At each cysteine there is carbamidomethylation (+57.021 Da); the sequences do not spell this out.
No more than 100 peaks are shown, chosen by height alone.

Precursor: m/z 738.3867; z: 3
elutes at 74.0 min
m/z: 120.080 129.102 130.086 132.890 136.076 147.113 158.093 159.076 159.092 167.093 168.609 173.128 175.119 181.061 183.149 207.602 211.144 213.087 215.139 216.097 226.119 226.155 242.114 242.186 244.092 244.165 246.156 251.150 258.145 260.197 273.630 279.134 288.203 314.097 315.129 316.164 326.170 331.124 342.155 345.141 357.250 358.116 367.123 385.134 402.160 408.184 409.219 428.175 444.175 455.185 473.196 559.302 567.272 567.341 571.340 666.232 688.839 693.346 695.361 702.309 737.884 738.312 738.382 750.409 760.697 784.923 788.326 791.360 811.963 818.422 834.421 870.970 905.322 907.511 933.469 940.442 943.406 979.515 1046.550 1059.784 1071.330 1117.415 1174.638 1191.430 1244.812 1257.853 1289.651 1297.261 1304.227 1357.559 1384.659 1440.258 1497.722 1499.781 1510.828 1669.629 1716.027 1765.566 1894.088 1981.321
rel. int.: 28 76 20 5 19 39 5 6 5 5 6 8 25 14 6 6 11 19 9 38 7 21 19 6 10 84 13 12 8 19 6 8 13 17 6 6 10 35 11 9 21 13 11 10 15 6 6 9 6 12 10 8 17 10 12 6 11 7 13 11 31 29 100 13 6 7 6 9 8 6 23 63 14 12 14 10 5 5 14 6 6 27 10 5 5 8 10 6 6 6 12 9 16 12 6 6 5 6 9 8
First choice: SQDAAPGSPLDKLVSSTSDLPK
Assignment confidence: high
Chemical formula: C94H157N25O36
Mass error: +7.2 ppm
Intensity explained: 48%
Backbone bonds with an ion: 12 of 21
Annotated peaks: 129.102 (y1-H2O), 130.086 (y1-NH3), 147.113 (y1), 216.097 (b2), 226.119 (int APG), 226.155 (y2-H2O), 242.114 (int PGS), 244.165 (y2), 314.097 (b3-NH3), 315.129 (int QDA), 326.170 (int PLD), 331.124 (b3), 357.250 (y3), 385.134 (b4-NH3), 402.160 (b4), 455.185 (b5-H2O), 473.196 (b5), 559.302 (y5), 567.272 (int PGSPLD), 738.382 (precursor^3), 750.409 (y14^2), 784.923 (y15-H2O^2), 834.421 (y8), 870.970 (y17^2), 933.469 (y9), 1046.550 (y10)

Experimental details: Sample origin: Homo sapiens. Sample conditions: clinical group: histologically normal; time: fetal; material: liver; extract: basic reversed-phase peptide fractionation; method: basic reversed-phase fractionation, LTQ Orbitrap Elite; fraction: 33. Fragmentation technique: HCD.